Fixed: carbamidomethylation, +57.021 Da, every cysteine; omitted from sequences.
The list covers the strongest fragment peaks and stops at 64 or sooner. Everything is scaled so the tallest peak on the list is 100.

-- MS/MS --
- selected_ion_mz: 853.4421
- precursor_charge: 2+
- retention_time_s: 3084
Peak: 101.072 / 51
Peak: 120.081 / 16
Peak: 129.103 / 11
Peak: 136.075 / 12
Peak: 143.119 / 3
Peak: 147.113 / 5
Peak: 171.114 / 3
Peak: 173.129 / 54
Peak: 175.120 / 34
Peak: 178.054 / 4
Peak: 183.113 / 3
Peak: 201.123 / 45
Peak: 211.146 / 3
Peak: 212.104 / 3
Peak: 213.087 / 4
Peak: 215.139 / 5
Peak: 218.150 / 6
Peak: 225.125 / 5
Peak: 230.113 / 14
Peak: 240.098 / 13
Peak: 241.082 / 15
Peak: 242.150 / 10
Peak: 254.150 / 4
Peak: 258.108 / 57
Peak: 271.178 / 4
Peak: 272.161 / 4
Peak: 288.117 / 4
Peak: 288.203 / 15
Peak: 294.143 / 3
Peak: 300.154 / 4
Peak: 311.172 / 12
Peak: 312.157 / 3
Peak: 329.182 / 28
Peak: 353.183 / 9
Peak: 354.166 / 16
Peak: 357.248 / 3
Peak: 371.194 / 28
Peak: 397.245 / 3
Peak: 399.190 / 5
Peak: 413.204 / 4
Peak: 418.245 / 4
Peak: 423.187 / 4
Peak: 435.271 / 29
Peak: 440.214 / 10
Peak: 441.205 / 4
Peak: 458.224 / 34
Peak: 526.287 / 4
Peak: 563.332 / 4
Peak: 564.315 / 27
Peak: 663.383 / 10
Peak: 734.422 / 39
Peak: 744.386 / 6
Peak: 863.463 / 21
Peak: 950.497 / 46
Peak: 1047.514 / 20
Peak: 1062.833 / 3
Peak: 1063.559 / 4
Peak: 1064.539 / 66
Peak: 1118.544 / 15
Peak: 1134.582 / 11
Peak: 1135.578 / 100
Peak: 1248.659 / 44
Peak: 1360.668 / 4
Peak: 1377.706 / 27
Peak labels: y1+ +R at 175.12 | y2+ +L at 288.20 | y3+ +F at 435.27 | y4+ +Q(deam) at 564.32 | y5+ +V at 663.38 | y6+ +A at 734.42 | y7+ +E at 863.46 | y8+ +S at 950.50 | y9+ +N at 1064.54 | y10+ +A at 1135.58 | y11+ +L at 1248.66 | y12+ +E at 1377.71 | b2+ +SL at 201.12 | b3+ +Q at 329.18 | b4+ +E at 458.22 | y2-NH3+ at 271.18 | y3-NH3+ at 418.25 | y9-NH3+ at 1047.51 | y10-NH3+ at 1118.54 | y12-NH3+ at 1360.67 | y13-H2O++ at 744.39 | b2-H2O+ at 183.11 | b3-H2O+ at 311.17 | b3-NH3+ at 312.16 | b4-H2O+ at 440.21 | a2+ at 173.13 | internal-AV-CO at 143.12 | internal-AV at 171.11 | internal-QE-CO at 230.11 | internal-QE-H2O at 240.10 | internal-LQ at 242.15 | internal-QE at 258.11 | internal-SEA at 288.12 | internal-EAV at 300.15 | internal-LQE-H2O at 353.18 | internal-LQE at 371.19 | imm. Q at 101.07 | imm. F at 120.08
Possible peptides:
* SLQELANSEAVQ(deam)FLR (confidence 0.99)
Monoisotopic mass: 1704.8683 Da
Source protein: Synaptogyrin-4 (SYNGR4, O95473)
Protein positions: 6-20
Order taken from the database: S1-L2

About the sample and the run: The specimen is from Homo sapiens. Sample details: material: ejaculated spermatozoa. The peptides come from proteins digested with trypsin. Acquired with HCD fragmentation.